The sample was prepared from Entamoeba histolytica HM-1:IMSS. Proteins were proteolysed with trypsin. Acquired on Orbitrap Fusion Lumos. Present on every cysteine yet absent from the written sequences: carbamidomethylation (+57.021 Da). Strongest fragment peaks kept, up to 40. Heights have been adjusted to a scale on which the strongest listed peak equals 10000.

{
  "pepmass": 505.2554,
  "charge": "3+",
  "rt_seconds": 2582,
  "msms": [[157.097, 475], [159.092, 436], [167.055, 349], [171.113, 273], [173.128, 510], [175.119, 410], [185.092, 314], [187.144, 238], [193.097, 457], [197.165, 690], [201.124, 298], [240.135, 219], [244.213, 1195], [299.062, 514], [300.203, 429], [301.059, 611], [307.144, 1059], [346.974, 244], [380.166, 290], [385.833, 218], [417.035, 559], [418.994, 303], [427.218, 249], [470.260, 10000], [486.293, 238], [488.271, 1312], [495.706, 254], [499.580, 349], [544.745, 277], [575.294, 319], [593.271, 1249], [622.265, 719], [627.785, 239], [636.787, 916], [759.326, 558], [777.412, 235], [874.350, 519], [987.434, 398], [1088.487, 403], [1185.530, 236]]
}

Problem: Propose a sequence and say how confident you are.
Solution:
* KISPTLDHWECK - high

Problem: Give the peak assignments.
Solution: 159.092 -> imm(W); 307.144 -> y2; 380.166 -> y5 2+; 427.218 -> internal-PTLD; 499.580 -> precursor-NH3 3+; 544.745 -> y8 2+; 593.271 -> y9 2+; 622.265 -> y4; 627.785 -> y10-H2O 2+; 636.787 -> y10 2+; 759.326 -> y5; 874.350 -> y6; 987.434 -> y7; 1088.487 -> y8; 1185.530 -> y9

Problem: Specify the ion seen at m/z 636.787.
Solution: Peak m/z 636.787 -> y10 2+: the last 10 residues (SPTLDHWECK), charge 2+.

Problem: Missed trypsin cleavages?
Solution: Cleavage did not occur after K1; the total is 1.

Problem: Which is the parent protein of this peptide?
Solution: Glycosyltransferase, putative (EHI_085980, C4M353), residues 1150 to 1161.

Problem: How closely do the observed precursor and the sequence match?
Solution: The calculated value is m/z 505.2538, and the resulting error is +3.2 ppm.